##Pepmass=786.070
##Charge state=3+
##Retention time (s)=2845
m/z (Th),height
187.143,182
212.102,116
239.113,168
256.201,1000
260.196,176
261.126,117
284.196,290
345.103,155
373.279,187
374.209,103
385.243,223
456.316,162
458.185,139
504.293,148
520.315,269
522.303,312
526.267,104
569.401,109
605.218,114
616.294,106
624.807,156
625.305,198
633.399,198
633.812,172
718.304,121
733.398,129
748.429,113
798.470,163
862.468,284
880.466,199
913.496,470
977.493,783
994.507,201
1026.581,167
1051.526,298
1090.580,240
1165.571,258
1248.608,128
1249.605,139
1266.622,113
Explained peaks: 260.196 y2 +IK, 373.279 y3 +L, 187.143 y3++, 520.315 y4 +M[+15.9949], 633.399 y5 +I, 748.429 y6 +D, 862.468 y7 +N, 977.493 y8 +D, 1090.580 y9 +L, 284.196 b2 +[+57.0215]-II, 385.243 b3 +T, 522.303 b4 +H, 733.398 b6 +PN, 880.466 b7 +F, 994.507 b8 +N, 1051.526 b9 +G, 526.267 b9++, 1165.571 b10 +N, 1266.622 b11 +T, 633.812 b11++, 456.316 y4-CH4SO, 569.401 y5-CH4SO, 798.470 y7-CH4SO, 913.496 y8-CH4SO, 1026.581 y9-CH4SO, 504.293 b4-H2O, 1248.608 b11-H2O, 624.807 b11-H2O++, 625.305 b11-NH3++, 256.201 a2, 212.102 PN internal, 239.113 TH internal, 261.126 IM[+15.9949] internal, 345.103 DND internal, 374.209 IM[+15.9949]L internal, 458.185 LDND internal, 1249.605 b11-H2O isotope
Putative peptide: [+57.0215]-IITHPNFNGNTLDNDIM[+15.9949]LIK
Match probability: 65%
Measured neutral mass: 2355.188 Da

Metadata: Runs compare knockout and wild-type samples across two acquisition batches. The later batch pairs liver and lung samples from individual knockout and wild-type animals; the earlier batch splits samples into H and L groups. Recorded for this sample: material: lung. The proteins underwent trypsin digestion. Fragmentation technique: HCD.